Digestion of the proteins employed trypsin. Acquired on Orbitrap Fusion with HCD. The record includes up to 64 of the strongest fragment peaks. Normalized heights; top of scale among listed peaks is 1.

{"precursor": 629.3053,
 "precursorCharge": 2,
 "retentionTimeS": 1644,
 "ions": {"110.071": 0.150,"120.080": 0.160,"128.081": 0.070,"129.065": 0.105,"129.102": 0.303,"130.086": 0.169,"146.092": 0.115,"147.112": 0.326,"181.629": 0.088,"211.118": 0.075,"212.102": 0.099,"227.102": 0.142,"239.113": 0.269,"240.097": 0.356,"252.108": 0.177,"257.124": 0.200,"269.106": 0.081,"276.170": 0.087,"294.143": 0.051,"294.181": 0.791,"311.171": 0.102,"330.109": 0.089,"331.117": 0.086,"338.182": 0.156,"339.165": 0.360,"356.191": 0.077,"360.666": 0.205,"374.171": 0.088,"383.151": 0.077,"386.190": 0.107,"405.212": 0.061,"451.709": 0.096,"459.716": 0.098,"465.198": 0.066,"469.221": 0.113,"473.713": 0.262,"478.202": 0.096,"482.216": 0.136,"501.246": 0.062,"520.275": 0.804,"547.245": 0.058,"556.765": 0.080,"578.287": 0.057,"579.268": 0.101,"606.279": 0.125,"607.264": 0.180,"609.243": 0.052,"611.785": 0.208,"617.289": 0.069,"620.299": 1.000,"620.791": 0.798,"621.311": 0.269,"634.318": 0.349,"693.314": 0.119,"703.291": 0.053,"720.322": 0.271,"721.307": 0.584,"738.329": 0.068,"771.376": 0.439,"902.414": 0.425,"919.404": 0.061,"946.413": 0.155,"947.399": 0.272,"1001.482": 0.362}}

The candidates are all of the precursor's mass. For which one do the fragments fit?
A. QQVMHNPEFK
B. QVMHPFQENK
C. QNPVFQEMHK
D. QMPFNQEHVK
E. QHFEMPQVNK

A; QQVMHNPEFK.

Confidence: 0.99
Fragment assignments:
y1 147.112
y2 294.181
y4 520.275
y5 634.318
y6 771.376
y6++ 386.190
y7 902.414
y7++ 451.709
y8 1001.482
y8++ 501.246
b2 257.124
b3 356.191
b6 738.329
y1-H2O 129.102
y1-NH3 130.086
y2-H2O 276.170
y3-H2O 405.212
y5-NH3 617.289
y9-NH3++ 556.765
b2-H2O 239.113
b2-NH3 240.097
b3-H2O 338.182
b3-NH3 339.165
b4-H2O 469.221
b5-H2O 606.279
b5-NH3 607.264
b6-H2O 720.322
b6-NH3 721.307
b6-H2O++ 360.666
b8-H2O 946.413
b8-NH3 947.399
b8-H2O++ 473.713
b9-H2O++ 547.245
parent-H2O++ 620.299
parent-NH3++ 620.791
internal-NP 212.102
internal-PE 227.102
internal-HN 252.108
internal-MH 269.106
internal-PEF 374.171
internal-MHN 383.151
internal-HNPE 478.202
internal-VMHN 482.216
H immonium 110.071
F immonium 120.080